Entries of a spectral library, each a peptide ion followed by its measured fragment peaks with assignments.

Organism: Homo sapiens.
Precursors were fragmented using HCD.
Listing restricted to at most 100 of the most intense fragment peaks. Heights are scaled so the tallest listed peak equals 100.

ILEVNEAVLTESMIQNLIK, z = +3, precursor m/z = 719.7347
(120.081, 29)
(122.294, 9)
(129.102, 15) = y1-H2O
(130.087, 22) = y1-NH3
(130.092, 8)
(136.076, 8)
(143.474, 8)
(147.113, 36) = y1
(152.181, 8)
(163.770, 8)
(171.077, 8)
(172.116, 10)
(175.053, 10)
(175.119, 24)
(185.165, 8)
(197.129, 16) = internal LT-H2O
(199.181, 100) = a2
(203.103, 9)
(215.139, 26) = internal LT
(217.137, 8)
(227.176, 46) = b2
(228.135, 15) = internal NL
(242.150, 14) = internal IQ
(243.109, 11) = internal QN
(243.134, 19) = internal LE
(244.093, 31) = internal NE
(251.135, 9)
(258.548, 10)
(260.197, 38) = y2
(272.423, 9)
(279.327, 9)
(291.239, 10)
(300.120, 17)
(314.173, 9)
(315.130, 38) = internal NEA
(325.152, 14)
(328.186, 11)
(342.204, 18) = internal LEV
(356.193, 50) = internal IQN
(356.218, 44) = b3
(397.172, 10)
(410.413, 9)
(414.198, 41) = internal VNEA
(424.601, 9)
(441.283, 9)
(454.195, 10)
(456.537, 9)
(469.277, 21) = internal IQNL
(487.324, 32) = y4
(492.621, 9)
(522.222, 9)
(542.261, 9)
(543.242, 22)
(554.208, 9)
(569.331, 18) = b5
(574.263, 14)
(597.286, 8)
(598.360, 23) = y5-NH3
(615.384, 57) = y5
(616.284, 17)
(629.101, 9)
(642.311, 20)
(643.354, 9)
(644.813, 10)
(656.325, 25)
(671.907, 10)
(687.351, 16)
(698.374, 22) = b6
(710.838, 31)
(726.222, 9)
(728.466, 61) = y6
(752.389, 20) = b7-NH3
(761.396, 15)
(761.937, 9)
(765.610, 9)
(769.411, 40) = b7
(794.926, 15) = y14 2+
(850.460, 10) = b8-H2O
(851.452, 15) = b8-NH3
(859.510, 25) = y7
(868.483, 31) = b8
(892.857, 9)
(909.589, 16)
(946.539, 58) = y8
(952.721, 10)
(971.390, 9)
(1075.583, 39) = y9
(1111.431, 9)
(1126.992, 10)
(1176.627, 45) = y10
(1205.404, 13)
(1212.463, 9)
(1267.471, 9)
(1389.788, 17)
(1415.618, 10)
(1438.599, 9)
(1501.244, 8)
(1544.334, 9)
(1705.095, 10)
(1924.660, 10)
Estimated probability: 0.99

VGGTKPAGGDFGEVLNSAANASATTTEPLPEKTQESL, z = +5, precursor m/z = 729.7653
(120.081, 11) = imm(F)
(129.103, 13) = a2
(132.102, 8) = y1
(157.097, 3) = b2
(159.077, 2) = internal GT
(173.129, 2)
(183.150, 18) = internal PL-CO
(185.092, 6)
(186.087, 3) = internal AN
(187.072, 5) = internal GE
(202.083, 3) = internal NS
(211.145, 12) = internal PL
(219.134, 16) = y2
(227.103, 7) = internal EP
(228.135, 3) = internal LN
(231.097, 3) = internal TE
(242.114, 2)
(268.129, 5) = internal GEV-H2O
(273.119, 2) = internal NSA
(286.140, 8) = internal GEV
(312.153, 2)
(315.163, 4) = b4
(344.156, 2) = internal NSAA
(355.197, 6) = internal PEK
(397.178, 3)
(398.169, 6) = internal PAGGD
(400.696, 2)
(415.187, 3)
(420.712, 5) = b10 2+
(433.206, 2) = internal FGEV
(443.254, 7)
(456.248, 2) = internal EVLN
(457.236, 6) = y8-H2O 2+
(466.241, 60) = y8 2+
(476.235, 2) = y4
(480.249, 9)
(494.251, 3) = b11 2+
(511.222, 2)
(522.765, 5) = b12 2+
(523.597, 7)
(529.236, 3)
(529.595, 3)
(547.610, 2)
(555.247, 3)
(565.171, 2)
(571.311, 11) = y10 2+
(573.277, 7)
(578.275, 9) = b13-H2O 2+
(584.305, 7) = internal PEKTQ
(587.281, 41) = b13 2+
(611.350, 2) = b7
(622.820, 7)
(627.810, 9) = b14-H2O 2+
(636.815, 20) = b14 2+
(643.819, 2)
(644.309, 2)
(671.345, 2)
(684.338, 3)
(684.850, 3) = b15-NH3 2+
(689.357, 5)
(693.356, 9) = b15 2+
(705.380, 10) = y6
(713.345, 18) = internal PEKTQE
(741.367, 7) = b16-H2O 2+
(750.379, 8) = b16 2+
(782.365, 2)
(783.372, 3)
(784.887, 5) = b17-H2O 2+
(793.896, 7) = b17 2+
(800.382, 12)
(818.392, 2)
(830.374, 7)
(834.418, 3) = y7
(840.420, 18) = b10
(864.941, 2) = b19 2+
(865.417, 2)
(885.468, 2)
(888.414, 2)
(913.465, 9) = y8-H2O
(923.479, 8)
(931.474, 100) = y8
(943.450, 5)
(945.460, 2)
(948.966, 2) = b21-NH3 2+
(957.474, 3) = b21 2+
(958.459, 3)
(987.499, 10) = b11
(992.491, 5)
(1010.517, 5)
(1044.544, 9) = y9
(1045.507, 3)
(1074.485, 7)
(1119.536, 2)
(1141.610, 38) = y10
(1155.553, 3) = b13-H2O
(1173.559, 23) = b13
(1271.637, 2)
(1272.626, 8) = b14
(1962.653, 2)
(1994.580, 2)
Estimated probability: 0.99

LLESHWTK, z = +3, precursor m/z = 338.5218
(110.072, 40) = imm(H)
(120.082, 49)
(120.086, 4)
(128.358, 4)
(129.104, 55) = y1-H2O
(130.066, 8)
(130.087, 28) = y1-NH3
(136.077, 10)
(147.114, 37) = y1
(150.668, 5)
(166.063, 5)
(175.121, 13)
(181.061, 10)
(191.086, 6)
(191.119, 6)
(199.182, 17) = a2
(201.124, 6)
(213.994, 7)
(215.141, 44)
(217.084, 16)
(225.101, 10)
(226.157, 7)
(235.121, 7)
(237.992, 17)
(243.137, 14)
(244.168, 25)
(247.110, 7)
(248.161, 6) = y2
(251.153, 65)
(263.062, 8)
(285.135, 6)
(290.164, 100)
(297.949, 12)
(302.163, 13)
(303.171, 7)
(305.993, 13)
(320.176, 9)
(328.682, 27)
(329.669, 27) = y5 2+
(336.133, 13)
(385.188, 46) = y6-H2O 2+
(411.179, 8) = internal SHW
(422.242, 14)
(434.242, 43) = y3
(444.060, 8)
(450.733, 16) = y7 2+
(571.302, 8) = y4
(640.326, 11) = y5-H2O
(656.361, 25)
(658.339, 57) = y5
(769.378, 8) = y6-H2O
(780.676, 8)
(787.387, 9) = y6
(788.393, 10)
Estimated probability: 0.99

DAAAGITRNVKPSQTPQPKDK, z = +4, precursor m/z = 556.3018
(115.086, 11) = internal AA-CO
(129.102, 28) = y1-H2O
(130.086, 3) = y1-NH3
(141.066, 8)
(142.050, 2)
(143.081, 7) = internal AA
(143.118, 2)
(147.113, 6) = y1
(159.076, 100) = a2
(185.092, 4) = internal PS
(187.071, 74) = b2
(200.101, 3) = internal AAG
(213.087, 3)
(226.120, 4) = internal PQ
(226.154, 11) = internal KP
(240.096, 2) = b3-H2O
(258.108, 23) = b3
(262.139, 13) = y2
(285.191, 2)
(295.140, 2) = internal PSQ-H2O
(313.152, 2) = internal PSQ
(329.141, 3) = b4
(341.182, 3) = internal PKD
(356.703, 6) = y6 2+
(390.234, 3) = y3
(391.368, 2)
(407.229, 2) = y7 2+
(414.199, 3) = internal PSQT
(451.278, 2)
(469.280, 5) = y4-H2O
(487.287, 33) = y4
(504.798, 2)
(513.299, 2)
(524.843, 2)
(542.298, 2)
(547.791, 3)
(548.301, 2)
(554.293, 3) = y10-H2O 2+
(563.297, 24) = y10 2+
(566.288, 2)
(575.325, 3) = y15 3+
(583.313, 2)
(591.840, 3)
(599.362, 6)
(601.645, 1)
(603.844, 2)
(607.008, 2)
(607.332, 2)
(612.352, 2)
(613.013, 4) = y16 3+
(626.017, 4)
(626.349, 6)
(627.848, 5)
(630.677, 3)
(632.021, 18) = y17 3+
(636.675, 2)
(641.370, 6)
(648.865, 3)
(649.697, 6)
(653.862, 2)
(654.360, 3) = b19 3+
(655.700, 35) = y18 3+
(662.868, 4)
(673.379, 6)
(673.708, 9)
(679.378, 60) = y19 3+
(685.377, 2)
(695.379, 3)
(703.065, 3)
(703.391, 5)
(712.398, 30) = y6
(739.904, 5)
(746.911, 2)
(755.464, 2)
(769.470, 9)
(775.423, 5)
(783.447, 10)
(800.482, 2)
(813.448, 8) = y7
(815.469, 2)
(816.976, 2)
(840.505, 10)
(852.998, 2)
(888.000, 3)
(910.503, 2) = y16-NH3 2+
(911.541, 12)
(941.507, 4) = y8
(945.515, 3)
(947.523, 3) = y17 2+
(948.503, 2)
(962.492, 2)
(969.520, 3)
(1028.530, 6) = y9
(1107.596, 2)
(1125.587, 22) = y10
(1127.584, 3)
(1175.148, 2)
(1221.480, 1)
(1574.260, 2)
(1657.124, 2)
Estimated probability: 0.99